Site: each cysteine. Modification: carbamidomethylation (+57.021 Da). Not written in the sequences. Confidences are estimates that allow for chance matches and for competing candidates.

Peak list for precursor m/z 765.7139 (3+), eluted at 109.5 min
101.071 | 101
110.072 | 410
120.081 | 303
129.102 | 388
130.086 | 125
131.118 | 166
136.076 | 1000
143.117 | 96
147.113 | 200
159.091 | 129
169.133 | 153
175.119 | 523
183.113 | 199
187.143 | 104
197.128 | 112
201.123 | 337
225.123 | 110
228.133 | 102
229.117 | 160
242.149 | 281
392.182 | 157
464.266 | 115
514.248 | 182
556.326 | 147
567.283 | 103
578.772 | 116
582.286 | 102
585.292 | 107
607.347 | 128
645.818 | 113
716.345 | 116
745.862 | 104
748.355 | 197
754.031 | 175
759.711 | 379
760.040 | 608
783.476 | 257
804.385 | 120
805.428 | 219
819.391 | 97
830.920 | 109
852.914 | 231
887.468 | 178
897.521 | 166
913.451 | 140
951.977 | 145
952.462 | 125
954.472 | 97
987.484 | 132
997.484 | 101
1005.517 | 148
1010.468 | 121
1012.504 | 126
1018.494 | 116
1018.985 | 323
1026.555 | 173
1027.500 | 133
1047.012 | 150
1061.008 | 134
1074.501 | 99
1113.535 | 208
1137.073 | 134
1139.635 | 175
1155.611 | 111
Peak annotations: [(175.119, "y1 +R"), (464.266, "y4 +AAF"), (805.428, "y7 +NNL"), (1005.517, "y9 +AE"), (830.920, "y14^2"), (887.468, "y15^2 +I"), (1027.500, "y17^2 +E[Cation:Na]E"), (242.149, "b2 +LQ"), (645.818, "b10^2"), (745.862, "b12^2 +AE"), (951.977, "b16^2"), (987.484, "b17^2 +A"), (1061.008, "b18^2 +F"), (1018.494, "y17-H2O^2"), (1018.985, "y17-NH3^2"), (225.123, "b2-NH3"), (759.711, "prec-H2O^3"), (760.040, "prec-NH3^3"), (101.071, "imm Q"), (120.081, "imm F")]
Candidate peptides: {"LQEEIQLREEAENNLAAFR and a sodium ion in place of a proton (+21.982 Da), position not fixed by the fragments": "highly likely"}
Protein: Desmin (Des, P31001)
Position in protein: 193-211

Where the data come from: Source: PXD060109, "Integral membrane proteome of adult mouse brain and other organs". The sample was taken from Mus musculus. Experimental condition: genotype: wild type; material: bladder; extract: integral membrane fraction (carbonate-extracted); time: adult. Digested with trypsin.